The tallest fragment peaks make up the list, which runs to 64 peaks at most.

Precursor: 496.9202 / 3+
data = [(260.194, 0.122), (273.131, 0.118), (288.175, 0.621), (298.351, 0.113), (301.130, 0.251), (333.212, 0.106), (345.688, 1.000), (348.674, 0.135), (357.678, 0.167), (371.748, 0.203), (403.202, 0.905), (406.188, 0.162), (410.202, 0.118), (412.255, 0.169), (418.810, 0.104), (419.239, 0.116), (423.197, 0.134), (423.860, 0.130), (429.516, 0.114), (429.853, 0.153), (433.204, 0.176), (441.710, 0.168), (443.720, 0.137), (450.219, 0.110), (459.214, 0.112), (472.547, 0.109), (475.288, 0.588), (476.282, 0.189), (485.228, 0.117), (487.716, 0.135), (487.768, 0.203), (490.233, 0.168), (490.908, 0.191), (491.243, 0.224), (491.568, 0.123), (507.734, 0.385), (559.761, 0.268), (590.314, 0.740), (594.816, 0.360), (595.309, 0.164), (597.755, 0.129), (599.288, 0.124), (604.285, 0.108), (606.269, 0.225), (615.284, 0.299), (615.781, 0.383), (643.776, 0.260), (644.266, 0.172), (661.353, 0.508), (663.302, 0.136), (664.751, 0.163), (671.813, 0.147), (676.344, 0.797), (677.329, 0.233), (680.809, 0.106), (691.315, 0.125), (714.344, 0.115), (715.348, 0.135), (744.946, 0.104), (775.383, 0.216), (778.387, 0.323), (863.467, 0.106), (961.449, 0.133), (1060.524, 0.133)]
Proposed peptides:
  HYKVGENADSQIK (confidence 0.99)
PTMs: none; Source protein: Histone H1.0 (H1-0, P07305); Organism: Homo sapiens; Observed mass: 1487.739 Da; Stretches of unproven order: G5-E6, S10-Q11
Matched peaks: y2 260.194 | y4 475.288 | y5 590.314 | y6 661.353 | y7 775.383 | y9 961.449 | y10 1060.524 | y11^2+ 594.816 | y12^2+ 676.344 | b2 301.130 | b6 714.344 | b6^2+ 357.678 | b8^2+ 450.219 | b9^2+ 507.734 | b11^2+ 615.284 | b12^2+ 671.813 | y8-18^2+ 443.720 | b6-18^2+ 348.674 | b7-17^2+ 406.188 | b8-17^2+ 441.710 | b11-18^2+ 606.269 | b12-17^2+ 663.302 | a2 273.131 | precursor-18^3+ 490.908 | precursor-17^3+ 491.243 | b11^2+ isotope 615.781

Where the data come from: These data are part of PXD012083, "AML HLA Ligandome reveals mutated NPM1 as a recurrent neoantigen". The sample was obtained from Homo sapiens. The study profiles HLA class I and class II (HLA-DR) ligandomes of primary acute myeloid leukemia tumor samples and two AML cell lines to look for endogenous neoantigens from recurrent shared mutations such as NPM1. Thirteen patient PBMC samples were each measured three times with complementary acquisition methods on an Orbitrap Elite, and the cell lines were measured on a Fusion Lumos. Experimental condition: material: peripheral blood mononuclear cells; clinical group: acute myeloid leukemia; extract: HLA-bound peptides (immunoprecipitation). Protease: none. Fragmented using CID.